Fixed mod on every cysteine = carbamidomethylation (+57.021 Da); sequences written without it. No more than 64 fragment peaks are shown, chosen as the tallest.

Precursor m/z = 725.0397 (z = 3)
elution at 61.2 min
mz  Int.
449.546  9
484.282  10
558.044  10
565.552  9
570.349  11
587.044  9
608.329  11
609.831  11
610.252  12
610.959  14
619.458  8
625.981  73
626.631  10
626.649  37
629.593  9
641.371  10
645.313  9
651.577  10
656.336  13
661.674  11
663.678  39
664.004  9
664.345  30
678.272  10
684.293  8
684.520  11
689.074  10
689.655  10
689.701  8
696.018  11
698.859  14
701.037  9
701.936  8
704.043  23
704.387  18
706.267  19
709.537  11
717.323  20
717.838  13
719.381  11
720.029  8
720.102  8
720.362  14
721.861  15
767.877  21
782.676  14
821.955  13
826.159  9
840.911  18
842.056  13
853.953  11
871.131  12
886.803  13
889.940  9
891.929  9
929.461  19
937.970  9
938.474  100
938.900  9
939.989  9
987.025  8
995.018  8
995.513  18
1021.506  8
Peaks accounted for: 889.940 -> y15²⁺, 938.474 -> y16²⁺ +P, 625.981 -> y16³⁺, 995.018 -> y17²⁺ +L, 663.678 -> y17³⁺, 641.371 -> b6, 929.461 -> y16-H2O²⁺, 995.513 -> y17²⁺ iso1
Peptide: SPLPVFVYTRPVFSDM[+15.9949]SSK [very weak, 25%]; SPLPVFVYTRP[+15.9949]VFSDMSSK [very weak, 5%]
The peaks do not settle the modification site.

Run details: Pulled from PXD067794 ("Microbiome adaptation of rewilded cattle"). The sample derives from Bos taurus. Experimental condition: material: feces; setting: rewilded free-ranging herd, forest and coastal foraging; extract: microbial cell protein, in-gel tryptic digest. Protease for the digest: trypsin. Measurements were performed with timsTOF Pro as the instrument.